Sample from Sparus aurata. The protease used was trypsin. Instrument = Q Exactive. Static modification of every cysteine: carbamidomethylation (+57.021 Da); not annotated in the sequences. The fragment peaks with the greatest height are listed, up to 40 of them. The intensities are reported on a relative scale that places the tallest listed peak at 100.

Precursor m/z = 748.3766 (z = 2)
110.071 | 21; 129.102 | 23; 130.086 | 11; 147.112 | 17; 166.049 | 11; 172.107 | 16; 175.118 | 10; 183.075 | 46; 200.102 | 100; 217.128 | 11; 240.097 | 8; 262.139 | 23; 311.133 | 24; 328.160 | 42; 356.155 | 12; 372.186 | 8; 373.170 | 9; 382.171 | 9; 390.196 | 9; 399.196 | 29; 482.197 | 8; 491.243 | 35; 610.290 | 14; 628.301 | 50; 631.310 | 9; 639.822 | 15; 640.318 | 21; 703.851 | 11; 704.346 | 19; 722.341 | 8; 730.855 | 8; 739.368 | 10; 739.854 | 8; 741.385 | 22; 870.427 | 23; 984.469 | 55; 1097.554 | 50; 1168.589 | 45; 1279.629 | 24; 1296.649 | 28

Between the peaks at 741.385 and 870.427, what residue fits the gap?
A residue mass of 129.043, that of glutamate (E), matches the observed gap of 129.042.

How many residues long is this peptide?
The peptide has 13 residues.

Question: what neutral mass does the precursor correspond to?
The neutral mass is 1494.739 Da, from (m/z − 1.00728) × 2.

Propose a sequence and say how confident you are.
AQQALNELHTQDK
Est. probability: 99%

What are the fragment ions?
147.112 -> y(1) +K; 262.139 -> y(2) +D; 390.196 -> y(3) +Q; 491.243 -> y(4) +T; 628.301 -> y(5) +H; 741.385 -> y(6) +L; 870.427 -> y(7) +E; 984.469 -> y(8) +N; 1097.554 -> y(9) +L; 1168.589 -> y(10) +A; 1296.649 -> y(11) +Q; 200.102 -> b(2) +AQ; 328.160 -> b(3) +Q; 399.196 -> b(4) +A; 129.102 -> y(1)-H2O; 130.086 -> y(1)-NH3; 372.186 -> y(3)-H2O; 373.170 -> y(3)-NH3; 610.290 -> y(5)-H2O; 1279.629 -> y(11)-NH3; 639.822 -> y(11)-H2O++; 640.318 -> y(11)-NH3++; 703.851 -> y(12)-H2O++; 704.346 -> y(12)-NH3++; 183.075 -> b(2)-NH3; 311.133 -> b(3)-NH3; 382.171 -> b(4)-NH3; 172.107 -> a(2); 739.368 -> parent-H2O++; 739.854 -> parent-NH3++; 482.197 -> internal HTQD; 110.071 -> H immonium

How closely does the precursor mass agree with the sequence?
Theoretical m/z = 748.3786, thus error = -2.7 ppm.

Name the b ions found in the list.
b2, b3 and b4.

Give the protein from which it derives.
Ubiquitin protein ligase E3 component n-recognin 4 (UBR4, A0A671TLH6), residues 1804 to 1816.